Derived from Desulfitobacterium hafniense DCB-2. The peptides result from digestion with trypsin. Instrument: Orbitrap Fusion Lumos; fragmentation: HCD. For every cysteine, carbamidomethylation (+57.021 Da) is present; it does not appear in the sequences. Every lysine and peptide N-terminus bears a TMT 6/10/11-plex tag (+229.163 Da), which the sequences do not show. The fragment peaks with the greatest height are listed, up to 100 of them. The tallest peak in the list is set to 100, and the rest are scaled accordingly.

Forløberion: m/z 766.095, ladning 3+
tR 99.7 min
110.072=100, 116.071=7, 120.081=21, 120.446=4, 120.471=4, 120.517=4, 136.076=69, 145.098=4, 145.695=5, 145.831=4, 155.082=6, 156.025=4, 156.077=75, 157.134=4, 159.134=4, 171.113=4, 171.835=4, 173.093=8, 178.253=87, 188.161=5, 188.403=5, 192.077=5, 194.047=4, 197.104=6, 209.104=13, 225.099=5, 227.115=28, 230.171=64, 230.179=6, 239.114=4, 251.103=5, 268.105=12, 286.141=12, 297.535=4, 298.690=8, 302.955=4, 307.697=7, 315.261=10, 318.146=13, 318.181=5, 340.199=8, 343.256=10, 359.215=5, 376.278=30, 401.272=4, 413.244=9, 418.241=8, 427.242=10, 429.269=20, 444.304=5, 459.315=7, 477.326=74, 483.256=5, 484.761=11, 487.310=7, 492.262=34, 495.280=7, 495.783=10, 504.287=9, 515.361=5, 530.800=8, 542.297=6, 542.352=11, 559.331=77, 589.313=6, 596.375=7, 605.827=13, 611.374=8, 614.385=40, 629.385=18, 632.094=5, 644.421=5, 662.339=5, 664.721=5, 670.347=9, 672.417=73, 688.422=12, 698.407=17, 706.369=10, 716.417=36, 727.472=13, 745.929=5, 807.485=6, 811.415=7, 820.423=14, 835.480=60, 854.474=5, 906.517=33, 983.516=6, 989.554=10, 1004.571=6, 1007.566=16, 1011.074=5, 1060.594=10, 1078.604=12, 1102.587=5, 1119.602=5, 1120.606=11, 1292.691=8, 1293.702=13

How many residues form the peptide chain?
It contains 16 residues.

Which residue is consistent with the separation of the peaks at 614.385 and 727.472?
The interval measures 113.087 and matches leucine or isoleucine (L/I), residue mass 113.084.

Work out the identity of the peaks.
imm(H)	110.072
b3	559.331
y2	477.326
b4	672.417
imm(Y)	136.076
intact tag	230.171
b5	835.480
y3	614.385
b6	906.517
y1	376.278
b7	1007.566
y4	727.472
b8	1078.604
internal-AVD	286.141
a1	315.261
b7-H2O	989.554
b1	343.256
b8-H2O	1060.594
y3-H2O 2+	298.690
internal-AT	173.093
b10	1292.691
y2-H2O	459.315
y3 2+	307.697
y3-H2O	596.375
internal-AT-H2O	155.082
a5	807.485
y6	1004.571
y7-NH3	1102.587
b2	444.304
a4	644.421
y7	1119.602
internal-AV	171.113
internal-HT	239.114
internal-AT-CO	145.098

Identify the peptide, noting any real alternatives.
ITDIYATAVDYNLHTK
How sure: firm, 99%
Competing matches: n/a